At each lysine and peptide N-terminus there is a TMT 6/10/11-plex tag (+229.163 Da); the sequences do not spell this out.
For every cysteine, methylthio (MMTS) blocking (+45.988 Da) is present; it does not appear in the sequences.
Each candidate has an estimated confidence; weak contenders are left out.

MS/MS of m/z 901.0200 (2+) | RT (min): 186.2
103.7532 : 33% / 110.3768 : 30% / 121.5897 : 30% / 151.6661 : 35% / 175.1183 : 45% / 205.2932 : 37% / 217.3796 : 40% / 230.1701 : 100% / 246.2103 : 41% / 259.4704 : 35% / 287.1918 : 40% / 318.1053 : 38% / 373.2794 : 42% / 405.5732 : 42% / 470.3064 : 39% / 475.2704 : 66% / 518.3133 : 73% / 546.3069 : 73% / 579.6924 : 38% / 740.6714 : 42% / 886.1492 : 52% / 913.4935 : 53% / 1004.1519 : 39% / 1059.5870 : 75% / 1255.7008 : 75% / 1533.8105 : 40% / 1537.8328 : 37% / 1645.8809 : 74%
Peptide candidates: {"GSTAPVGGGVFPAISVR": "highly likely, 90%"}
Modifications: only the fixed ones | Molecular formula: C78[13C]4H134N21[15N]O23 | Monoisotopic mass: 1800.0097 Da | Mass error: +8.8 ppm | Explained intensity: 44% | Cleavages seen: 6 of 16 | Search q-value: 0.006 | From protein: Protein disulfide-isomerase A6 (PDIA6, G1T4H3) | Location: 393-409 | Taxon: Oryctolagus cuniculus | Neutral mass: 1800.025 Da | Residues whose order the peaks leave open: S2-T3, P5-V6, V10-V16
Fragment matches: [(175.1183, "y1"), (1059.5870, "y11"), (1255.7008, "y13"), (287.1918, "b1"), (475.2704, "b3"), (546.3069, "b4"), (913.4935, "b9"), (518.3133, "a4"), (230.1701, "whole tag")]

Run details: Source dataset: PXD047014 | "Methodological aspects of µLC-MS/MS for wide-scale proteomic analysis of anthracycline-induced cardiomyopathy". The material is from Oryctolagus cuniculus. Experimental condition: strain: New Zealand White; material: left ventricular myocardium; tmt channels: daunorubicin-treated and saline control, 3 animals each. Proteins were subjected to digestion with trypsin. Fragmentation: HCD; instrument: Q Exactive.